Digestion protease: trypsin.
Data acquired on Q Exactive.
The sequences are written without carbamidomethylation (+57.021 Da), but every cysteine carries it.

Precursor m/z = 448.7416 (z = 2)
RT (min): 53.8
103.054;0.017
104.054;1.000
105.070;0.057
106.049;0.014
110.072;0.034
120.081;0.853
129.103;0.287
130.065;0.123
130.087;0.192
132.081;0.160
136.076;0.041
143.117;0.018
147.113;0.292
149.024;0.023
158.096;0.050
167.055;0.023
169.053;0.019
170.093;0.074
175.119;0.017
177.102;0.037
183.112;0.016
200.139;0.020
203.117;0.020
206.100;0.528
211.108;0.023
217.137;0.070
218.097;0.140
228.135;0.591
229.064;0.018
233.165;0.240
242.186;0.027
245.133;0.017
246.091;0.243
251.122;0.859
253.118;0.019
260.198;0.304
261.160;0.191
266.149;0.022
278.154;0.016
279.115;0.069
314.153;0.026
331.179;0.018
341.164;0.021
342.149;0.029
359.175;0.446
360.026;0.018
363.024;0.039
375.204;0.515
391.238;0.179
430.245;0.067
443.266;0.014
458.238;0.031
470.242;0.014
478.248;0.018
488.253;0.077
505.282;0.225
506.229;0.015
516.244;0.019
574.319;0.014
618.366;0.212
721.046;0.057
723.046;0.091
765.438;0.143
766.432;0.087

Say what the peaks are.
y1 at 147.113, y2 at 260.198, y3 at 391.238, y4 at 505.282, y5 at 618.366, y6 at 765.438, b2 at 279.115, y1-H2O at 129.103, y1-NH3 at 130.087, y2-H2O at 242.186, y4-NH3 at 488.253, a2 at 251.122, int(IN-CO) at 200.139, int(ML-CO) at 217.137, int(NM-CO) at 218.097, int(IN) at 228.135, int(FI-CO) at 233.165, int(ML) at 245.133, int(NM) at 246.091, int(FI) at 261.160, int(INM) at 359.175, int(FIN) at 375.204, imm M at 104.054, imm F at 120.081

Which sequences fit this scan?
MFINMLK (confident, 99%)

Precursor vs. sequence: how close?
The deviation from the calculated m/z of 448.7403 is +3.0 ppm.

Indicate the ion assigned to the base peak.
That peak, m/z 104.054, is imm M: the immonium ion of methionine.

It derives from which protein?
Methyl-accepting chemotaxis protein (FUT82_01155, A0AAE6IRK4, Treponema phagedenis), residues 55 to 61; the same sequence is also encoded elsewhere (other genes: 1).

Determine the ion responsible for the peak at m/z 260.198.
The ion observed at m/z 260.198 is y2. It represents the last 2 residues (LK), charge 1+.